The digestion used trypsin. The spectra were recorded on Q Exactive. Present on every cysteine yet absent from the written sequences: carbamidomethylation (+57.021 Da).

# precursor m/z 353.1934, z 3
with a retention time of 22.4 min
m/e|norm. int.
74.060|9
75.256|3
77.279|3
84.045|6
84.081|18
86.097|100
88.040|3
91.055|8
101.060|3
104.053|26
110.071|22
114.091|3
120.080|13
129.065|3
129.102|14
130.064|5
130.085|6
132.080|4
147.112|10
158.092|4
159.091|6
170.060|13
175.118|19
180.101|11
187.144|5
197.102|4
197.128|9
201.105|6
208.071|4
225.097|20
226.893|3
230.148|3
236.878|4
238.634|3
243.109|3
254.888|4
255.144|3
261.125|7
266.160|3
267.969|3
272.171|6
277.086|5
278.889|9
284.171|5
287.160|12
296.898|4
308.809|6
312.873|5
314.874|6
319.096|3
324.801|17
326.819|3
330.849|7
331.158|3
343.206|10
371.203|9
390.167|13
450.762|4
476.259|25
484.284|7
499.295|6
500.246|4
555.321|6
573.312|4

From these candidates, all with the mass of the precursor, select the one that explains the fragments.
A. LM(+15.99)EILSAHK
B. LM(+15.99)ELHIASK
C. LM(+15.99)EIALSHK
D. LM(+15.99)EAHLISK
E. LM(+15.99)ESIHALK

LM(+15.99)EIALSHK, option C. b and y ions matched to peaks: 6 for A, 5 for B, 8 for C, 4 for D and 4 for E.

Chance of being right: 99%
Ion assignments: y1²⁺ 74.06 | imm. E-H2O 84.05 | imm. K-NH3 84.08 | imm. L/I 86.10 | imm. M 104.05 | imm. H 110.07 | y1-H2O 129.10 | y1-NH3 130.09 | y1 147.11 | b2-CH4SO 197.13 | b2 261.13 | y2-H2O 266.16 | y2 284.17 | y3 371.20 | b3 390.17 | y4 484.28 | y5 555.32